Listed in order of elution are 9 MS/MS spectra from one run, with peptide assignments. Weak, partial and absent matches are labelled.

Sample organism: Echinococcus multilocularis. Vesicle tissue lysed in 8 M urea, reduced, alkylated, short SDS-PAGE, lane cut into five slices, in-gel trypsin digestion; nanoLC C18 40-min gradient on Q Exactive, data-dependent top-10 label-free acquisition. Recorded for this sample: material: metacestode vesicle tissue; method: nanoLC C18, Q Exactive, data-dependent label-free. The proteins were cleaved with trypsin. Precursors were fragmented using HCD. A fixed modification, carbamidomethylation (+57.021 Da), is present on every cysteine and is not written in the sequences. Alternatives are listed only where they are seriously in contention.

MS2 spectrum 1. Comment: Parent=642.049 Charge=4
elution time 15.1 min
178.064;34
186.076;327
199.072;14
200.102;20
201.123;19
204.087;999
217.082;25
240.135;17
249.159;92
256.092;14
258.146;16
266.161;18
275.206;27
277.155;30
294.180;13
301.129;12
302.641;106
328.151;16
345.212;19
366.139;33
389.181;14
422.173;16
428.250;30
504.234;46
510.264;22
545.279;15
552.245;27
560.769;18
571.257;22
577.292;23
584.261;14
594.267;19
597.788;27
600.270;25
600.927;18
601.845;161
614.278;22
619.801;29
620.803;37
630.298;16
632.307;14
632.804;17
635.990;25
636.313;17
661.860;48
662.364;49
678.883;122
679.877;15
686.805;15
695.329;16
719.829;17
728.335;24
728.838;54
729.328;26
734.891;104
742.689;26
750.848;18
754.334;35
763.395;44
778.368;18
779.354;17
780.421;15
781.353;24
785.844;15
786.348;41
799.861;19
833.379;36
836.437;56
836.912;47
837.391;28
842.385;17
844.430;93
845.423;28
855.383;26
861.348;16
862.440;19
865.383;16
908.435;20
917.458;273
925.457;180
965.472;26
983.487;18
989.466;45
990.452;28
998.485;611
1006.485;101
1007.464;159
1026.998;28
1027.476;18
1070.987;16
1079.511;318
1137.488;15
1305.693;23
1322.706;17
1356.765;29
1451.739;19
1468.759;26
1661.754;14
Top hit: not identified

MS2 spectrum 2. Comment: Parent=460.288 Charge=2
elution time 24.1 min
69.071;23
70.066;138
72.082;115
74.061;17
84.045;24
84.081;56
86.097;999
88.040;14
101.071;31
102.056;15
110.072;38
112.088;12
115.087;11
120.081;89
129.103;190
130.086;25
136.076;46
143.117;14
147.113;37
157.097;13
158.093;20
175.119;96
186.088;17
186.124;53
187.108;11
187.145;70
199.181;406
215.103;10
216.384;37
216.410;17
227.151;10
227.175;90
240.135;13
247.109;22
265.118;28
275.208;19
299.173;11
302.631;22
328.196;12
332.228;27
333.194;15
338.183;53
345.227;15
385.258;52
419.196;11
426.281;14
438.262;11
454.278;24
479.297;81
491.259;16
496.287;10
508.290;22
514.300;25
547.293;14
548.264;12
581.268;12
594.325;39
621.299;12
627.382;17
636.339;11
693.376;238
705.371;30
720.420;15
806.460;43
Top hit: LIVDFGKK (0.75)
Ion assignments: y1 at 147.113 | y2 at 275.208 | y3 at 332.228 | y4 at 479.297 | y5 at 594.325 | b2 at 227.175 | y1-H2O at 129.103 | y1-NH3 at 130.086 | a2 at 199.181 | int. GK at 186.124 | int. VD-CO at 187.108 | int. VD at 215.103 | int. FGK at 333.194 | int. VDFG at 419.196 | Imm-V at 72.082 | Imm-K-NH3 at 84.081 | Imm-L/I at 86.097 | Imm-D at 88.040 | Imm-F at 120.081

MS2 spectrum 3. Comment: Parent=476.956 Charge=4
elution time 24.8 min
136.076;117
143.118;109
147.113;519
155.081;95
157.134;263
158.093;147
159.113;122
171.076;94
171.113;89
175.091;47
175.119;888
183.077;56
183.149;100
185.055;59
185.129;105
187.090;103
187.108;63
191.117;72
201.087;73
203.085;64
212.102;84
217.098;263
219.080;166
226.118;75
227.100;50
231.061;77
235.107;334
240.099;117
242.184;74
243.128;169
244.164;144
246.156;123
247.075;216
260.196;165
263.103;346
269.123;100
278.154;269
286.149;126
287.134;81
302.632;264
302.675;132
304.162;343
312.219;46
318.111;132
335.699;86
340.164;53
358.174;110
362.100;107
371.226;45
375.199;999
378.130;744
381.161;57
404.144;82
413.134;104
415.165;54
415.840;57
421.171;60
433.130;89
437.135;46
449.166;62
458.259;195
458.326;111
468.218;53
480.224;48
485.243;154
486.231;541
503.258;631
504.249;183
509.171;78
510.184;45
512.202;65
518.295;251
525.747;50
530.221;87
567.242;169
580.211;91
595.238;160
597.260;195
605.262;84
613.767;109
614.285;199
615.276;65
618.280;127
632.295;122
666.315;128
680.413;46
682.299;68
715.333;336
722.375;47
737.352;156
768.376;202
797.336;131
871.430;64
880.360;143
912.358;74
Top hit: unidentified
A peptide near this m/z would explain some peaks: KIEFPTPNEEAR (3+), giving y1 at 175.119 | b2 at 242.184 | y2 at 246.156 | b3 at 371.226 | y3 at 375.199 | b4 at 518.295 | y5 at 618.280 | y6 at 715.333

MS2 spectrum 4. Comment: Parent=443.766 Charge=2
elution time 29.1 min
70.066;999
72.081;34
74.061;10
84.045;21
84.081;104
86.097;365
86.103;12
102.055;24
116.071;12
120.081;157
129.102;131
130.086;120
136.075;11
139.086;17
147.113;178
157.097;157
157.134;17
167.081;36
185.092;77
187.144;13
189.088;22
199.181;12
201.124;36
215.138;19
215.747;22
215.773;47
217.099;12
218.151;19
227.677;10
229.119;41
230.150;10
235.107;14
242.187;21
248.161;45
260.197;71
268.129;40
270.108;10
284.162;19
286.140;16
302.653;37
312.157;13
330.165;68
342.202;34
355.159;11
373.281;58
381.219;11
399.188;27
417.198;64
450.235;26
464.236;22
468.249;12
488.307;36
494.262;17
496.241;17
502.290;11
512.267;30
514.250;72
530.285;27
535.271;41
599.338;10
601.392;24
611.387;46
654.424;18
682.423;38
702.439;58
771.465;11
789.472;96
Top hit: VAEVDLLK (0.30); alternatively TSEVILPK (0.25)
Ion assignments (top candidate): y1 at 147.113 | y2 at 260.197 | y3 at 373.281 | y4 at 488.307 | b5 at 514.250 | y1-H2O at 129.102 | y1-NH3 at 130.086 | y2-H2O at 242.187 | b5-H2O at 496.241 | int. DLL at 342.202 | Imm-V at 72.081 | Imm-E-H2O at 84.045 | Imm-K-NH3 at 84.081 | Imm-L/I at 86.097 | Imm-E at 102.055

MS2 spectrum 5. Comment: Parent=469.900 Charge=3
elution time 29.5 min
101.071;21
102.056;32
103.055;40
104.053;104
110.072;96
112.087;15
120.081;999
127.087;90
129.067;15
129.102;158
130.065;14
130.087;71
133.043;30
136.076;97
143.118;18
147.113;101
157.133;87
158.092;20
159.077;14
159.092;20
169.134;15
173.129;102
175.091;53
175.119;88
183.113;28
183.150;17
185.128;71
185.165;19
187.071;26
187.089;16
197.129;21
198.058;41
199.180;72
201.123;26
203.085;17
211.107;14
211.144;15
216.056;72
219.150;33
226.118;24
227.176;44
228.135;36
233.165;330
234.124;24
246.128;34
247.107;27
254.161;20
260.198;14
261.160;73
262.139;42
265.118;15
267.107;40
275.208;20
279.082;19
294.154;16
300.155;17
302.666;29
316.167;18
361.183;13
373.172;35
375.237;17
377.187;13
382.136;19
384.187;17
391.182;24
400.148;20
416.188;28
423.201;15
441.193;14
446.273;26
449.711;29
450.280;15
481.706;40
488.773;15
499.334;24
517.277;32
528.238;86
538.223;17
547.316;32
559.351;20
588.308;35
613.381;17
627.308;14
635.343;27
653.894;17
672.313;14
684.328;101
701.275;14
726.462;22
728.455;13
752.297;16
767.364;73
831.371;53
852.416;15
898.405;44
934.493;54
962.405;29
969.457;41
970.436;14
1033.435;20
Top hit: not identified
A peptide near this m/z would explain some peaks: FLLAM[Oxidation]MGVHEDK (3+), giving y1 at 147.113 | b2 at 261.160 | y2 at 262.139 | y3 at 391.182 | y4 at 528.238 | y5 at 627.308 | y6 at 684.328 | y8 at 962.405

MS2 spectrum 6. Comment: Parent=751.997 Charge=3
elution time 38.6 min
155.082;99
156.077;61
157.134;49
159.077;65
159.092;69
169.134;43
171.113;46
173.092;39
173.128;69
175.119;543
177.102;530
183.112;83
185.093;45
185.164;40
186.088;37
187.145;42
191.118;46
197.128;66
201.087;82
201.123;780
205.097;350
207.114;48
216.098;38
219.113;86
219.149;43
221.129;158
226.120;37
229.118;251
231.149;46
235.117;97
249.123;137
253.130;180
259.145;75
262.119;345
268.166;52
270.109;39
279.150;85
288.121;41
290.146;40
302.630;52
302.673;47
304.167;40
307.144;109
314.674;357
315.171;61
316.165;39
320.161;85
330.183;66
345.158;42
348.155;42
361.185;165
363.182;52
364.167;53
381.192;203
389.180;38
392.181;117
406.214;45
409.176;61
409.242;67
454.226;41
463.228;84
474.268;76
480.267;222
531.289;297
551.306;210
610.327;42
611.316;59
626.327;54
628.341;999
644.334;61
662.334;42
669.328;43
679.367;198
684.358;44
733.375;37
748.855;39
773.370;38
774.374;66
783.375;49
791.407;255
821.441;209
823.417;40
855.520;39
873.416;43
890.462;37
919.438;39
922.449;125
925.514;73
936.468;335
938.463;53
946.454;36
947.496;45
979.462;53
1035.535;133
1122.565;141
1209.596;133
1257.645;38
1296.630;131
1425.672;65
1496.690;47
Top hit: no confident match

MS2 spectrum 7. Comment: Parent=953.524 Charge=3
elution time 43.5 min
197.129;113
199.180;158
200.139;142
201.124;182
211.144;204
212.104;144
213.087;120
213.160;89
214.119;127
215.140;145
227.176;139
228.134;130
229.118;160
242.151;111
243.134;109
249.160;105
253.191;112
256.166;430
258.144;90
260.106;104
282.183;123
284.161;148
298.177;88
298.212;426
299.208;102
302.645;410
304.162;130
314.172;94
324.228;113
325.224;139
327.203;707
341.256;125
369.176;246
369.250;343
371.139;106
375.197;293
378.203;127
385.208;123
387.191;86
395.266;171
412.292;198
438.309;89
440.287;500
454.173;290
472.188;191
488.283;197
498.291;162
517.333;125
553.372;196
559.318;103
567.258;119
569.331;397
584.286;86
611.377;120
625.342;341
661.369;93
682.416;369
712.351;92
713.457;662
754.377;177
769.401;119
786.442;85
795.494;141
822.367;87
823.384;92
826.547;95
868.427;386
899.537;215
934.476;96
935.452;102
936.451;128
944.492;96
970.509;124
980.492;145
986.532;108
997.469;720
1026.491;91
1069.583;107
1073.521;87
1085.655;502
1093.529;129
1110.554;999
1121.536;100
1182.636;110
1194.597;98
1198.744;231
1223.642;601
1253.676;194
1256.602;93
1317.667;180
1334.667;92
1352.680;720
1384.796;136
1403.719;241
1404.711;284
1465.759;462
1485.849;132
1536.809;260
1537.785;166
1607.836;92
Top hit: QMQTLQAGSVTEVTWLGTTIPVKLEK (0.90)
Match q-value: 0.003
Source protein: Signal recognition particle subunit SRP68 (EmuJ_000462800, A0A068XYV3)
Residues whose order the peaks leave open: Q1-M2, Q3-V13, G17-T19, P21-V22, K23-K26
Ion assignments: y4 at 517.333 | y6 at 713.457 | y7 at 826.547 | y10 at 1085.655 | y11 at 1198.744 | y12 at 1384.796 | y13 at 1485.849 | b2 at 260.106 | y2-H2O at 258.144 | b3-NH3 at 371.139 | b4-NH3 at 472.188 | b5-H2O at 584.286 | b6-H2O at 712.351 | b10-H2O at 1026.491 | b12-H2O at 1256.602

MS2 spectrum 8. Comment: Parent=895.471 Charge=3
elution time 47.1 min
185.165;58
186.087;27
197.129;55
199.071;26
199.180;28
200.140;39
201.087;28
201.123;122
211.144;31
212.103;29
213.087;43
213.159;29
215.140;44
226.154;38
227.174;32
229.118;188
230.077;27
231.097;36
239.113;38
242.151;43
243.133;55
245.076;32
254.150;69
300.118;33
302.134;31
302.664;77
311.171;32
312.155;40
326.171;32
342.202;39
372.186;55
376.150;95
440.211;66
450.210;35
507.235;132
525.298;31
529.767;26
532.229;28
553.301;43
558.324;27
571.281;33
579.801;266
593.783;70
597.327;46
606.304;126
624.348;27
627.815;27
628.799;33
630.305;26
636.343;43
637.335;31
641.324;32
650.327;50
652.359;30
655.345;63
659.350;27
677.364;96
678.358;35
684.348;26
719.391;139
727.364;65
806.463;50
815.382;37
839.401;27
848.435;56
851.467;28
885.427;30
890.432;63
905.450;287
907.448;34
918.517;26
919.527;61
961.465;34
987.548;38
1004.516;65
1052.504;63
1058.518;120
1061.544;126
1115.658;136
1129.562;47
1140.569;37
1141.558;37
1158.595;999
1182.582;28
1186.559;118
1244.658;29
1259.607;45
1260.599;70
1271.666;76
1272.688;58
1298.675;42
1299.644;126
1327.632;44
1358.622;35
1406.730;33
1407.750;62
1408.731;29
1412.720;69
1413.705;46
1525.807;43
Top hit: unknown

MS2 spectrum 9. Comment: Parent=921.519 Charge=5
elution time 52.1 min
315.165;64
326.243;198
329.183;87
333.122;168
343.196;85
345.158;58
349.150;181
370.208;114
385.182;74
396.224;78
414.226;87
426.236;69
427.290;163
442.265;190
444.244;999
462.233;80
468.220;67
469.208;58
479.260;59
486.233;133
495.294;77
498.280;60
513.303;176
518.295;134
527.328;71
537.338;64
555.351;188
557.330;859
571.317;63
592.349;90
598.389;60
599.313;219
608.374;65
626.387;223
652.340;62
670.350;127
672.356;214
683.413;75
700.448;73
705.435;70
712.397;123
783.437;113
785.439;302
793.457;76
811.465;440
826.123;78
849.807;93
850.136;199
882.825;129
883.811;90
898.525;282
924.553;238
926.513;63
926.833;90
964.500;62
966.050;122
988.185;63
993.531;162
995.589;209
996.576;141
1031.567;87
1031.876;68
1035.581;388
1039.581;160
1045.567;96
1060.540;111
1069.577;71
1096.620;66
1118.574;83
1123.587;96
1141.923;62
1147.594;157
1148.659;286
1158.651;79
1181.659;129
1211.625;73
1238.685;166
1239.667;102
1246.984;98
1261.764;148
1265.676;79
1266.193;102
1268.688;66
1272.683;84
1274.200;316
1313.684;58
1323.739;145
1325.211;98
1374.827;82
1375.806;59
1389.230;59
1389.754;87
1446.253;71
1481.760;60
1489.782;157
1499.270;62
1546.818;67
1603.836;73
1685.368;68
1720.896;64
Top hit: no confident match